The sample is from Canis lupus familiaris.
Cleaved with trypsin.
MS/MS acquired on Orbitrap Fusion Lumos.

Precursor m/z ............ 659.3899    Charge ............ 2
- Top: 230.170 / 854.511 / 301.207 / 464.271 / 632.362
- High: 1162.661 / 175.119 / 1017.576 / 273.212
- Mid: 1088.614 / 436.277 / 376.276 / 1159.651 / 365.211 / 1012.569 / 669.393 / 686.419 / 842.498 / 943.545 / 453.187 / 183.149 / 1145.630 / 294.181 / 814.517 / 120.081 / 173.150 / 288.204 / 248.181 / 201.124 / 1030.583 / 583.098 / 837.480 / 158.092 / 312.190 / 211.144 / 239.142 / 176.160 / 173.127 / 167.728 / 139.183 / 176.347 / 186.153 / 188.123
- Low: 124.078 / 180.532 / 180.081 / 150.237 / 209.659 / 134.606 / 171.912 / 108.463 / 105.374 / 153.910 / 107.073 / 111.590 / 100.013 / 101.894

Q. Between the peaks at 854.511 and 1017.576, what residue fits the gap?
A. Delta = 163.065; match: tyrosine (Y) (residue mass 163.063).

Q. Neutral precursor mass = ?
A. Result 1316.765 Da; calc: (m/z − 1.00728) × 2.

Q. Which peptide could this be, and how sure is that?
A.
- (tmt)-AYPAPLTSIR	very high, 99%

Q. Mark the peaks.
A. 175.119 is y1, 288.204 is y2, 686.419 is y6, 854.511 is y8, 1017.576 is y9, 301.207 is b1, 464.271 is b2, 632.362 is b4, 842.498 is b6, 943.545 is b7, 1030.583 is b8, 158.092 is y1-NH3, 669.393 is y6-NH3, 837.480 is y8-NH3, 1012.569 is b8-H2O, 273.212 is a1, 436.277 is a2, 173.127 is int. SI-CO, 183.149 is int. PL-CO, 201.124 is int. SI, 211.144 is int. PL, 294.181 is int. PLT-H2O, 312.190 is int. PLT, 230.170 is whole tag

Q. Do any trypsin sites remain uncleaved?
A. Missed cleavages: none.

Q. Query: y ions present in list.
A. y1, y2, y6, y8 and y9.

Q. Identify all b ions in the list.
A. b1, b2, b4, b6, b7 and b8.